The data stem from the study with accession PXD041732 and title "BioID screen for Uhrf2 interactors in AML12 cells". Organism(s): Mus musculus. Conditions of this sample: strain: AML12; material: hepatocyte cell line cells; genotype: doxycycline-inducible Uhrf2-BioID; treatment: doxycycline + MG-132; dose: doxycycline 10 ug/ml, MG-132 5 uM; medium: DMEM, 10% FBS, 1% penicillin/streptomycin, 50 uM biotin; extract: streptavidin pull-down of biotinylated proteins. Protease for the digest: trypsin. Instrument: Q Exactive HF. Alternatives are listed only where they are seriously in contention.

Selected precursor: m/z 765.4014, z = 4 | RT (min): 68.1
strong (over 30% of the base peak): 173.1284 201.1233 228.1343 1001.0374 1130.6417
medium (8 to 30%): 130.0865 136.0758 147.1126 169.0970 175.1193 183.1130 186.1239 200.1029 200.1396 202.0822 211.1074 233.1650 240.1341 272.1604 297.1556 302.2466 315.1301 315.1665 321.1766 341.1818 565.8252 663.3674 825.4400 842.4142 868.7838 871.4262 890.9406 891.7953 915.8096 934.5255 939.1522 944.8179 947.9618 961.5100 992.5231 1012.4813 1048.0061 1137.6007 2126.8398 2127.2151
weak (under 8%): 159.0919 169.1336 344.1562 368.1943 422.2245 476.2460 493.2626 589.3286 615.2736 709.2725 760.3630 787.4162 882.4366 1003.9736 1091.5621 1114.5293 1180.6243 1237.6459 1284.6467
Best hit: LNSAAQNSSGKPAASSSNQKPVGLTGLATSSK
Confidence: fairly confident, 90%
Elemental formula: C126H216N40O48 | Error: +2.4 ppm | Backbone bonds with an ion: 13 of 31 | Source protein: Integrator complex subunit 12 (Ints12, Q9D168) | Organism: Mus musculus | Neutral mass: 3057.576 Da
Peak identities:
130.0865  y1-NH3
147.1126  y1
169.0970  int(PA)
186.1239  int(GK)
200.1029  int(AQ)
200.1396  a2
202.0822  int(NS)
211.1074  b2-NH3
228.1343  b2
240.1341  int(PAA)
272.1604  int(GLT)
297.1556  b3-H2O
315.1665  b3
321.1766  y3
344.1562  int(NSAA)
368.1943  b4-H2O
422.2245  y4
493.2626  y5
565.8252  y12++
663.3674  y7
787.4162  y25+++
825.4400  y26+++
891.7953  y28+++
934.5255  y10
992.5231  y21-NH3++
1001.0374  y21++
1130.6417  y12
1180.6243  y25++
1237.6459  y26++